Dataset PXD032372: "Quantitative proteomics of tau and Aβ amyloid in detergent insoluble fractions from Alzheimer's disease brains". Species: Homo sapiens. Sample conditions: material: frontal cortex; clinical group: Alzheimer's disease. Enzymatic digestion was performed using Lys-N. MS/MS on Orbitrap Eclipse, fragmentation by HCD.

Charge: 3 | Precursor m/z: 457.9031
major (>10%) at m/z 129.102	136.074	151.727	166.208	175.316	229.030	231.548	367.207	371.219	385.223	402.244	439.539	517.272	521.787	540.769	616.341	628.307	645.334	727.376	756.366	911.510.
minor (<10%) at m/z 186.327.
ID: KQQQDQVDRNI
P(correct): 99%
Formula: C55H94N20O21
Monoisotopic mass: 1370.6902 Da
Error: -2.0 ppm
Share of listed intensity explained: 41%
Bond coverage: 5 of 10
Ions assigned: 517.272 -> y4, 616.341 -> y5, 402.244 -> y3, 628.307 -> b5, 756.366 -> b6, 385.223 -> b3, 727.376 -> y6-NH3, 367.207 -> b3-H2O